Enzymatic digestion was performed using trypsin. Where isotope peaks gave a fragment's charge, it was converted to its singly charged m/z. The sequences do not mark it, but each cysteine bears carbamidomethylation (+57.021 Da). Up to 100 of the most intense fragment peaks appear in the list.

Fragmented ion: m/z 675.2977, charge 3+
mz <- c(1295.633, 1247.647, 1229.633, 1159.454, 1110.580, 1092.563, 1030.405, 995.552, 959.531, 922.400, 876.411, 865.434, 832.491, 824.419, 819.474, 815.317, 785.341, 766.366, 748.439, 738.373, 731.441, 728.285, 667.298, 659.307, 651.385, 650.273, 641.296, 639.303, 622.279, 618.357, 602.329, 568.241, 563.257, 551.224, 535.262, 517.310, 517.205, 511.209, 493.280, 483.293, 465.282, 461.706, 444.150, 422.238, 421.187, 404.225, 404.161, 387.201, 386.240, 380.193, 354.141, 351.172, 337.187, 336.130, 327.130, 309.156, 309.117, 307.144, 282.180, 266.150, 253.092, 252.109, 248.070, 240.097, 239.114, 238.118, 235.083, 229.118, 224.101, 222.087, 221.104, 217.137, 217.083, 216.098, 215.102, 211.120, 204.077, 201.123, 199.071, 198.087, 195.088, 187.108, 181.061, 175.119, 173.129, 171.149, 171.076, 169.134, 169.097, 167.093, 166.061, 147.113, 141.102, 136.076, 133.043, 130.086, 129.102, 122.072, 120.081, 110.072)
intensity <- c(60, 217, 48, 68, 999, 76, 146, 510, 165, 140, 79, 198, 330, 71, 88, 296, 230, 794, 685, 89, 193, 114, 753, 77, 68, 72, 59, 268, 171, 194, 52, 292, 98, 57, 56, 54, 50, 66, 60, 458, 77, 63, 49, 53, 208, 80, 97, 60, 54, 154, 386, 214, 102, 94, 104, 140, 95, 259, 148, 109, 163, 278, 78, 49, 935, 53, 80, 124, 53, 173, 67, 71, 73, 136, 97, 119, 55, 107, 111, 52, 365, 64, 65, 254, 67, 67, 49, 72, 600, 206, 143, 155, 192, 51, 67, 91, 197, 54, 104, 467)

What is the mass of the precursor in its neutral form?
2022.871 Da. Working: subtract the proton mass 1.00728 from the m/z, then multiply by 3.

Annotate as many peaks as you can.
147.113 is y1; 307.144 is y2; 421.187 is y3; 728.285 is y5; 815.317 is y6; 1030.405 is y8; 1159.454 is y9; 252.109 is b2; 511.209 is b4; 667.298 is b6; 766.366 is b7; 865.434 is b8; 129.102 is y1-H2O; 130.086 is y1-NH3; 404.161 is y3-NH3; 551.224 is y4-NH3; 235.083 is b2-NH3; 650.273 is b6-NH3; 639.303 is a6; 738.373 is a7; 110.072 is immonium H; 120.081 is immonium F; 133.043 is immonium C(cam)

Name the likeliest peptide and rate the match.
{"NHVCGVVVESQSCFNCK": 0.99}

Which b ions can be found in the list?
b2, b4, b6, b7 and b8.

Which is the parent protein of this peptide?
SFRICE_007005 (SFRICE_007005, A0A2H1WK67, Spodoptera frugiperda), residues 418 to 434 (shared; other genes: 1).

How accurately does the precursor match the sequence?
Expected m/z 675.2976; deviation +0.1 ppm.

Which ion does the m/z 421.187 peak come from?
m/z 421.187 is y3: the last 3 residues (NCK), charge 1+.